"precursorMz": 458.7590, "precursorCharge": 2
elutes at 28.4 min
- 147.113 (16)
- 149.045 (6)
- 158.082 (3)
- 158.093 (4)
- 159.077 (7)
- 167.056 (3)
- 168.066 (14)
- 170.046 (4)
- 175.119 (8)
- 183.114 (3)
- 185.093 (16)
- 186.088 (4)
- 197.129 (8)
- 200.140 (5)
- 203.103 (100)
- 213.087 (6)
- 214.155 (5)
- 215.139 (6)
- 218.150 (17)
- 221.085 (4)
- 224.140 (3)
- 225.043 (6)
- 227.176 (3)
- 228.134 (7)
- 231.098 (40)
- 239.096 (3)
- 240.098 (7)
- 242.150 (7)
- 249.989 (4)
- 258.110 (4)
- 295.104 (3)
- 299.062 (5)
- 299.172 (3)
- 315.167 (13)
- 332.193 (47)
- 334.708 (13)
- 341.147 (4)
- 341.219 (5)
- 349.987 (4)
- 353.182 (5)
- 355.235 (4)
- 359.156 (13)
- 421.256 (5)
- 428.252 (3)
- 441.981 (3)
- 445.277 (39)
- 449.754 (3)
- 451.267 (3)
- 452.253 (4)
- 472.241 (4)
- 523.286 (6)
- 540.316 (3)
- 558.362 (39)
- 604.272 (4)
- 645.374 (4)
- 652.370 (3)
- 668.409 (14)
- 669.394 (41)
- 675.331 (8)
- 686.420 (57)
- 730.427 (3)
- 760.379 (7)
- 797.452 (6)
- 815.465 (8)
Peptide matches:
1. TEQLINAK (prob. 99%)
Modifications: none; Molecular formula: C39H69N11O14; Bond coverage: 7 of 7; From protein: Calcium-transporting ATPase (CHLRE_09g388850v5, A0A2K3DDM4); Residues: 838-845
Interpreted peaks: 203.103 -> a2, 686.420 -> y6, 332.193 -> y3, 669.394 -> y6-NH3, 231.098 -> b2, 445.277 -> y4, 558.362 -> y5, 218.150 -> y2, 147.113 -> y1, 315.167 -> y3-NH3, 359.156 -> b3, 815.465 -> y7, 240.098 -> EQ-H2O internal, 242.150 -> QL internal, 228.134 -> IN internal, 213.087 -> b2-H2O, 797.452 -> y7-H2O, 341.219 -> LIN internal, 214.155 -> QL-CO internal, 200.140 -> y2-H2O, 186.088 -> NA internal, 355.235 -> QLI internal, 341.147 -> b3-H2O, 158.093 -> NA-CO internal, 472.241 -> b4, 258.110 -> EQ internal, 449.754 -> prec-H2O 2+, 299.172 -> INA internal, 428.252 -> y4-NH3, 227.176 -> LI internal

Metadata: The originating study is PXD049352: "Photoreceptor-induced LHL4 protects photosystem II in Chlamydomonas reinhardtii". Derived from Chlamydomonas reinhardtii. Proteins were cut into peptides with trypsin. The spectra were recorded on Orbitrap Exploris 480.